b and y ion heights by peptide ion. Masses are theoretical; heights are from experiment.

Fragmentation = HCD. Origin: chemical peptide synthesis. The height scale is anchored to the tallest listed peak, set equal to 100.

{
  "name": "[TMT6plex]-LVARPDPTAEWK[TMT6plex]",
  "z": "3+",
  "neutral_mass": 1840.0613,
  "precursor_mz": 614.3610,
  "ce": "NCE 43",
  "peak_list": [[335.234, 17, "b4(2+)"], [343.254, 28, "b1"], [376.276, 33, "y1"], [383.760, 5, "b5(2+)"], [441.274, 100, "b6(2+)"], [442.323, 27, "b2"], [513.360, 19, "b3"], [562.355, 26, "y2"], [640.364, 1, "b10(2+)"], [669.461, 2, "b4"], [691.398, 8, "y3"], [762.435, 7, "y4"], [863.482, 3, "y5"], [881.541, 7, "b6"], [960.535, 14, "y6"]]
}

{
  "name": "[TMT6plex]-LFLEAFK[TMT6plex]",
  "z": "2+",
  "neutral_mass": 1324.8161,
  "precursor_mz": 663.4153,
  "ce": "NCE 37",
  "peak_list": [[343.254, 100, "b1"], [376.276, 54, "y1"], [490.323, 80, "b2"], [523.344, 48, "y2"], [594.381, 72, "y3"], [603.407, 44, "b3"], [723.424, 58, "y4"], [732.449, 78, "b4"], [803.486, 46, "b5"], [836.508, 51, "y5"], [950.555, 20, "b6"], [983.576, 78, "y6"]]
}

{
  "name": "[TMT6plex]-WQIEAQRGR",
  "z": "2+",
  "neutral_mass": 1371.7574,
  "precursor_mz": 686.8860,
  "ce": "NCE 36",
  "peak_list": [[175.119, 54, "y1"], [232.140, 40, "y2"], [416.250, 79, "b1"], [479.265, 9, "y8(2+)"], [516.300, 20, "y4"], [544.308, 83, "b2"], [571.319, 39, "b7(2+)"], [587.337, 48, "y5"], [599.830, 26, "b8(2+)"], [716.380, 18, "y6"], [786.435, 100, "b4"], [829.464, 29, "y7"], [857.472, 34, "b5"], [957.522, 48, "y8"], [985.530, 28, "b6"], [1141.632, 16, "b7"]]
}